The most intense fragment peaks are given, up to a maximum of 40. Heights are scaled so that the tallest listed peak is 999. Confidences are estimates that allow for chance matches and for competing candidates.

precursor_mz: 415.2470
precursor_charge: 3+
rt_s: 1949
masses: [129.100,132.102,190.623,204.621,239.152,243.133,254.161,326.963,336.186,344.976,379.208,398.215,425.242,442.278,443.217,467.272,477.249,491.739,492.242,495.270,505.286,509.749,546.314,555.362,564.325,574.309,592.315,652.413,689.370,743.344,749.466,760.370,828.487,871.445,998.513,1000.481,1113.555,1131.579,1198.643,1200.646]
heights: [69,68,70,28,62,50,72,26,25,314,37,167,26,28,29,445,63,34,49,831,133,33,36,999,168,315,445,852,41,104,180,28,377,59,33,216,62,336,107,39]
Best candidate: SPRGPPPPRLGL
How sure: 0.90
Theoretical neutral mass: 1242.7197 Da
Error: -0.4 ppm
Matched intensity: 67%
Cleavages seen: 5 of 11
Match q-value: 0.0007
Source protein: Sentrin-specific protease 3 (SENP3, Q9H4L4)
Organism: Homo sapiens
Neutral mass: 1242.719 Da
Stretches of unproven order: S1-G4, P8-G11
Assignments:
555.362	y_5
652.413	y_6
495.270	b_5
467.272	a_5
592.315	b_6
574.309	b_6-18
749.466	y_7
564.325	a_6
398.215	b_4
505.286	int PRGPP
254.161	int PR
132.102	y_1
689.370	b_7
336.186	b_7-18^2+

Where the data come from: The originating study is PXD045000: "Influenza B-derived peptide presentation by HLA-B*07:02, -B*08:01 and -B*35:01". Source species: Homo sapiens. The sample: strain: C1R.B*07:02; material: B-lymphoblastoid cells; genotype: transfected with HLA-B*07:02; treatment: uninfected; extract: HLA class I peptides immunopurified with W6/32 antibody; fraction: pool 7. Which protease was used? None; the peptides were measured undigested. Mass spectrometer used: Q Exactive.